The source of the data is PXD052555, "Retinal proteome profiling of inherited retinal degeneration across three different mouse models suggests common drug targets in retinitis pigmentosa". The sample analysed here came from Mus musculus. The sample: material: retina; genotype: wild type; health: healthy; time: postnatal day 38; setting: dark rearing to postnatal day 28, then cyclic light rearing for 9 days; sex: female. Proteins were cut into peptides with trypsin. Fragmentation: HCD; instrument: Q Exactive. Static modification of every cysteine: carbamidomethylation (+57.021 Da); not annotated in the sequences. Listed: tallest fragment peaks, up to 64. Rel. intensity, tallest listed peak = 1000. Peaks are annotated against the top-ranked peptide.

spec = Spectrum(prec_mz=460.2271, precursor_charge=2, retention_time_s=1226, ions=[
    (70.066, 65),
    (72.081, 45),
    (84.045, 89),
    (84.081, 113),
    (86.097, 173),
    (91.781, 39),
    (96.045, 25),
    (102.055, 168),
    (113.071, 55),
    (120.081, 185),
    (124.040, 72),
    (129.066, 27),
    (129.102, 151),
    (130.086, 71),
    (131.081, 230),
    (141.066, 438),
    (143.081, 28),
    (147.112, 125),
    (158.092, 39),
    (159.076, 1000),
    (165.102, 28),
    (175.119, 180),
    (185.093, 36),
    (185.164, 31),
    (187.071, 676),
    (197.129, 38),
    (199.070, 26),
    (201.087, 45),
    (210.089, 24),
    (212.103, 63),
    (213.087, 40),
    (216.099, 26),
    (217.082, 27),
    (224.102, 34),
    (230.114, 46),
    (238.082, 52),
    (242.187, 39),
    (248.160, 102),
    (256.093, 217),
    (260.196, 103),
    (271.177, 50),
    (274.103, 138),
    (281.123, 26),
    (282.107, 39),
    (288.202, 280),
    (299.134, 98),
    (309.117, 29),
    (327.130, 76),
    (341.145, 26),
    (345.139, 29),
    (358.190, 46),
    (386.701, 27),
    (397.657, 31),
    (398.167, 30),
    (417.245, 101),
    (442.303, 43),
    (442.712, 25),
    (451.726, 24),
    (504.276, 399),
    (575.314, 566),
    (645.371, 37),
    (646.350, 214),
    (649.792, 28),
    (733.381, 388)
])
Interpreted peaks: y1 +R 175.119, y2 +I 288.202, y3 +E 417.245, y4 +S 504.276, y5 +A 575.314, y6 +A 646.350, y7 +S 733.381, b2 +GE 187.071, b3 +S 274.103, b4 +A 345.139, y1-NH3 158.092, y2-NH3 271.177, y7-H2O++ 358.190, b3-H2O 256.093, b4-H2O 327.130, b5-H2O 398.167, a2 159.076, internal AA 143.081, internal ES-H2O 199.070, internal SAA-H2O 212.103, internal ES 217.082, internal SAA 230.114, immonium E-H2O 84.045, immonium L/I 86.097, immonium E 102.055
Sequences that fit:
1) GESAASEIR, 99%
Modified residues: none
Molecular formula: C36H62N12O16
Error: -1.1 ppm
Cleavages seen: 7 of 8
From protein: Retinol dehydrogenase 12 (Rdh12, Q8BYK4)
Residues: 76-84
Organism: Mus musculus
Measured neutral mass: 918.440 Da
Stretches of unproven order: G1-E2